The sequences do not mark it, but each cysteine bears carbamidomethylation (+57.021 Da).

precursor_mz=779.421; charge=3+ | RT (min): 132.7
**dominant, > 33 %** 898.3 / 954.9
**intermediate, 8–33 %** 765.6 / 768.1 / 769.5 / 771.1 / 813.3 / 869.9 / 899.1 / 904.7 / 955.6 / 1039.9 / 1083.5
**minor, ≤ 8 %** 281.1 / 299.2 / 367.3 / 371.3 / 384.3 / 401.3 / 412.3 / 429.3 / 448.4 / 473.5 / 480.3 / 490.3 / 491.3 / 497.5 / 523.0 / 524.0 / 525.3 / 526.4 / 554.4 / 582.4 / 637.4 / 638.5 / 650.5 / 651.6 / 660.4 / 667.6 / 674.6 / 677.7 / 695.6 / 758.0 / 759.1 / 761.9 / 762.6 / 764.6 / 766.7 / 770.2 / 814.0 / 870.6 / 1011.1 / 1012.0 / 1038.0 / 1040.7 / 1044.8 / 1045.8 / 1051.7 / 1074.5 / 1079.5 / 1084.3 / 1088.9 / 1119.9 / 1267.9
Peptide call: (carb)-KSGLLGISGFSSDLRDIVEATK, probability 60% or K(carb)SGLLGISGFSSDLRDIVEATK, probability 30%
Protein match: Acetate kinase (ackA, P37877)
Organism: Bacillus subtilis
Neutral mass: 2335.241 Da
Peak identities, assuming the first: 299.2: b3-NH3, 412.3: b4-NH3, 429.3: b4, 448.4: y4, 523.0: y9²⁺, 525.3: b5-NH3, 526.4: b5-NH3 isotope, 660.4: y6, 769.5: y14²⁺, 813.3: y15²⁺, 869.9: y16²⁺, 898.3: y17²⁺, 954.9: y18²⁺, 1011.1: y19²⁺, 1039.9: y20²⁺, 1083.5: y21²⁺

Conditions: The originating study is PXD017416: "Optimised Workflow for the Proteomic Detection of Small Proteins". Sample origin: Bacillus subtilis subsp. subtilis str. 168. Recorded for this sample: strain: 168 trp+; material: cells; extract: Lys-C digest; method: LTQ Orbitrap Elite, CID. Fragmentation: CID. Expect fragment mass errors of up to 0.5 m/z.